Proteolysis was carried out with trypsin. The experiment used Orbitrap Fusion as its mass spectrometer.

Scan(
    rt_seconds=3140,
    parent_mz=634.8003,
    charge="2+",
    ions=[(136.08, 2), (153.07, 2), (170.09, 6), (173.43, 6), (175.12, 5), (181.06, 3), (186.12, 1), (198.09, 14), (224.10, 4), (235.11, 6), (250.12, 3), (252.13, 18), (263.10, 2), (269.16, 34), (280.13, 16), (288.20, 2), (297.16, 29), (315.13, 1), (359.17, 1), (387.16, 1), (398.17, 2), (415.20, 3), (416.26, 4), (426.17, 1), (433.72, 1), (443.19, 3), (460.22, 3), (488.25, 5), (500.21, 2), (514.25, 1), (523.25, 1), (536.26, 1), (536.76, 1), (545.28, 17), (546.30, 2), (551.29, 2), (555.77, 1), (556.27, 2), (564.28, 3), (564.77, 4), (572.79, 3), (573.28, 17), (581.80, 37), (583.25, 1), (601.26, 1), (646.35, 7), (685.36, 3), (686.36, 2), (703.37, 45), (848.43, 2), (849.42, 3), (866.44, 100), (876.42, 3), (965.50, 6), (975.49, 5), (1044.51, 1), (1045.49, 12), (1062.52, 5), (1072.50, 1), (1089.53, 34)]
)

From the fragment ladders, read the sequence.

Since the precursor at m/z 634.8003 has charge 2+, its neutral mass is 1267.586 Da.

For the y series, read from the C-terminus and start from water plus a proton (19.018):
y1 175.12: +156.10 = R
y2 288.20: +113.08 = L/I
y3 416.26: +128.06 = Q
y5 646.35: +230.09 = possibly E + T, or M + V (order not shown)
y6 703.37: +57.02 = G
y7 866.44: +163.07 = Y
y8 965.50: +99.06 = V
MH+ - last y ion: 303.09 = an unresolved gap

So far the sequence reads [303.09]VYG[230.09]QLR, with masses in place of the unread parts. L stands for leucine or isoleucine, which have the same mass.

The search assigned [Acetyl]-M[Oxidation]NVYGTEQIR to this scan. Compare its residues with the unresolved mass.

303.09 = [Acetyl]-M[Oxidation]N (calculated 303.089)
230.09 = TE (calculated 230.090)
Total: 1267.587 Da calculated, 1267.586 Da from the precursor.

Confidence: 0.99
Peaks accounted for: 136.08 = Imm-Y | 175.12 = y1 | 288.20 = y2 | 416.26 = y3 | 433.72 = y7++ | 646.35 = y5 | 685.36 = y6-H2O | 703.37 = y6 | 848.43 = y7-H2O | 866.44 = y7 | 965.50 = y8 | 1062.52 = y9-NH3